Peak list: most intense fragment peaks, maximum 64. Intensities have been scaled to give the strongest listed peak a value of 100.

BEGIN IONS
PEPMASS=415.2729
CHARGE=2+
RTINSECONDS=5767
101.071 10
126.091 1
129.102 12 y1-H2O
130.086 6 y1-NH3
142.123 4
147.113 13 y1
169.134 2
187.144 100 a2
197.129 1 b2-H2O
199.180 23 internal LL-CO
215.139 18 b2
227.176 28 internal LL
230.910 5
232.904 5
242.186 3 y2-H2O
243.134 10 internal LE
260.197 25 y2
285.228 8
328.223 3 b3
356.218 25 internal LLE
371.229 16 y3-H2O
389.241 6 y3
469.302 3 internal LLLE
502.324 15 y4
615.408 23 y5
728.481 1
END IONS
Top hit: TLLLELK - confident
PTMs: none
Chemical formula: C39H72N8O11
Calculated mass: 828.5321 Da
Matched intensity: 90%
Residues the ladder does not order: T1-L2

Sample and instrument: The specimen is from Ixodes scapularis. The sample: material: salivary gland extracellular vesicles; time: partially fed adult female, 24 hours ex vivo culture; medium: L15C300 vesicle-free medium; extract: sucrose gradient vesicle fraction. The digesting enzyme was trypsin. Measurements were performed with Q Exactive HF as the instrument.